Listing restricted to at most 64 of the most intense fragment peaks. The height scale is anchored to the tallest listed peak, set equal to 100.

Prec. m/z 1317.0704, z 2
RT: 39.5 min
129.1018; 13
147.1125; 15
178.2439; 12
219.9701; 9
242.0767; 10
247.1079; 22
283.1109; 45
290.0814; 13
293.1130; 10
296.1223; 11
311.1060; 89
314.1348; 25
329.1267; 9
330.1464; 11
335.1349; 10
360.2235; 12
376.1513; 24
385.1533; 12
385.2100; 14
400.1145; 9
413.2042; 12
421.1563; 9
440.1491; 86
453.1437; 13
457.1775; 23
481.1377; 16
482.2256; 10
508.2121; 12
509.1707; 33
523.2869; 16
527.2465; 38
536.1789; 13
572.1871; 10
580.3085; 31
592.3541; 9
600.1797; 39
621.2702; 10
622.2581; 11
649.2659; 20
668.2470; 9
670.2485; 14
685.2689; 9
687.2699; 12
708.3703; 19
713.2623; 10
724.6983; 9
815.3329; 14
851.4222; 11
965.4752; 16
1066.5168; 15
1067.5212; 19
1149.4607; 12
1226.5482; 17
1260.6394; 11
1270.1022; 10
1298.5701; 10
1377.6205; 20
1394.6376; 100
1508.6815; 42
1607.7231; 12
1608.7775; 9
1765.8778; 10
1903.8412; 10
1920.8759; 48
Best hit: M[Oxidation]YEC[Carbamidomethyl]LPTDVNPAC[Carbamidomethyl]TNE[Methyl]QGYNVK (90%)
Theoretical neutral mass: 2632.1244 Da
Precursor error: +0.7 ppm
Intensity explained: 73%
Peak labels: {"y1-H2O": 129.1018, "y1": 147.1125, "b2-CH4SO": 247.1079, "a2": 283.1109, "EC[Carbamidomethyl] internal": 290.0814, "YE internal": 293.1130, "PTD-H2O internal": 296.1223, "b2": 311.1060, "PTD internal": 314.1348, "PAC[Carbamidomethyl] internal": 329.1267, "GYN internal": 335.1349, "y3": 360.2235, "b3-CH4SO": 376.1513, "PTDV internal": 413.2042, "b3": 440.1491, "YEC[Carbamidomethyl] internal": 453.1437, "y4": 523.2869, "PTDVN internal": 527.2465, "b4-CH4SO": 536.1789, "a4": 572.1871, "y5": 580.3085, "b4": 600.1797, "b5-CH4SO": 649.2659, "a5": 685.2689, "y6": 708.3703, "b5": 713.2623, "y7": 851.4222, "y8": 965.4752, "y9": 1066.5168, "y9 M+1": 1067.5212, "y10": 1226.5482, "y12-NH3": 1377.6205, "y12": 1394.6376, "y13": 1508.6815, "y17-NH3": 1903.8412, "y17": 1920.8759}

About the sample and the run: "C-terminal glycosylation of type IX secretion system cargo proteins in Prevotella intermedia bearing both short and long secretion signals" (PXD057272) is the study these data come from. Material from Prevotella intermedia ATCC 25611 = DSM 20706 was analysed. Sample conditions: strain: ATCC 25611; medium: brain-heart infusion and tryptic soy broth with hemin, vitamin K and cysteine; time: 24 h growth. Peptides were generated by digestion with trypsin. Measured on Orbitrap Fusion Lumos.